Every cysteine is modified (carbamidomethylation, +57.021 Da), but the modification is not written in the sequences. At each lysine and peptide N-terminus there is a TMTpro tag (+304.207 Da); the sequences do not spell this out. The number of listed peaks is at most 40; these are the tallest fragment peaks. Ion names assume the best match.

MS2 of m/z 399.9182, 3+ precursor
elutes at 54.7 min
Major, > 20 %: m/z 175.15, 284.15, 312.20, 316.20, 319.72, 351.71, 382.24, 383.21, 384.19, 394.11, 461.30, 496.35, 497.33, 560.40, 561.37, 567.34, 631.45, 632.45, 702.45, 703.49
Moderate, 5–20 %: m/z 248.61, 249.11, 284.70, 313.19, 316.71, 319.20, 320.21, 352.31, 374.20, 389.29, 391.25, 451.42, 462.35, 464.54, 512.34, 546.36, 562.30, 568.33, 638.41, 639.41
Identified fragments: 175.15 (y1 +R), 312.20 (y2 +H), 383.21 (y3 +A), 496.35 (y4 +L), 248.61 (y4^2+), 567.34 (y5 +A), 284.15 (y5^2+), 638.41 (y6 +A), 319.72 (y6^2+), 461.30 (b2 +VG), 560.40 (b3 +V), 631.45 (b4 +A), 316.20 (b4^2+), 702.45 (b5 +A), 351.71 (b5^2+), 512.34 (b8^2+ +LAH), 394.11 (precursor-H2O^3+), 384.19 (y3 isotope), 462.35 (b2 isotope), 497.33 (y4 isotope), 632.45 (b4 isotope), 703.49 (b5 isotope)
Shortlist: {"VGVAALAHR": "very high, 99%"}
PTMs: only the fixed ones
Calculated monoisotopic mass: 1196.7314 Da
Precursor mass error: +1.1 ppm
Measured neutral mass: 1196.733 Da

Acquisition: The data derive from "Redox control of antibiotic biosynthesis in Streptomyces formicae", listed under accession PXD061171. The sample under study is from Streptomyces formicae. The sample: material: whole-cell biomass; medium: SFM agar; time: 5 days growth. Protein digestion was performed with trypsin. Measured on Orbitrap Eclipse (CID). MS2 resolution: low (0.5 m/z tolerance).